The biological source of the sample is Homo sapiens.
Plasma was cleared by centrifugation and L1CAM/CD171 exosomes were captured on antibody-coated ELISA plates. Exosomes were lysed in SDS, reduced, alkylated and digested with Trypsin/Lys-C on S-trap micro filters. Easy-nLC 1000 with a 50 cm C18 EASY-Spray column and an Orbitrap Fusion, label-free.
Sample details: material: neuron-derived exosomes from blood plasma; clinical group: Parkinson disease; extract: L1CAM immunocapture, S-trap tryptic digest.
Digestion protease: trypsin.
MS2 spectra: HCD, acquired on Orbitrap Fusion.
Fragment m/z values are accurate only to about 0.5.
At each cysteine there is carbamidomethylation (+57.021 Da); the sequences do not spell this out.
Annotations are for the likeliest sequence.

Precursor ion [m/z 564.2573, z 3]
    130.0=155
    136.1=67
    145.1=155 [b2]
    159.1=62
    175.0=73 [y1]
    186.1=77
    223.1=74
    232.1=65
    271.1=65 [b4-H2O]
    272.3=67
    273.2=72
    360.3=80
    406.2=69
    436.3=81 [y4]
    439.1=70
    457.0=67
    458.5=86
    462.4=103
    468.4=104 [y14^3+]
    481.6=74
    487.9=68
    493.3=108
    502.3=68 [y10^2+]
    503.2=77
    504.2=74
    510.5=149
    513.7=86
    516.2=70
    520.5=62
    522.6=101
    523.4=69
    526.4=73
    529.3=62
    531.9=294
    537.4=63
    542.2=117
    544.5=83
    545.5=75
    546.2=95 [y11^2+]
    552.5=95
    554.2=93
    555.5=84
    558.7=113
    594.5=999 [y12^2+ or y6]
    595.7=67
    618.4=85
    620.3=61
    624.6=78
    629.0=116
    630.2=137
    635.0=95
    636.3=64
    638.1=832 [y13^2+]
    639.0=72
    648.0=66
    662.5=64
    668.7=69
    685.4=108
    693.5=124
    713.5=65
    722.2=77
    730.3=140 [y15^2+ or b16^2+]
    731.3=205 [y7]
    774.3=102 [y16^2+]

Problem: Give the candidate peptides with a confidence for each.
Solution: SGSGQSPSSGQHGTGFGR
Probability correct: 99%
Alternative assignments: none found

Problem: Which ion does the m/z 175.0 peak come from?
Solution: The peak at m/z 175.0 is y1: the last residue (R), charge 1+.

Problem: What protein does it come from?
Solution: Hornerin (HRNR, Q86YZ3), residues 431 to 448.

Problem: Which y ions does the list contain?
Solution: y1, y4, y7, y10, y11, y13, y14 and y16.

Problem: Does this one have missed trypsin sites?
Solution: No missed sites.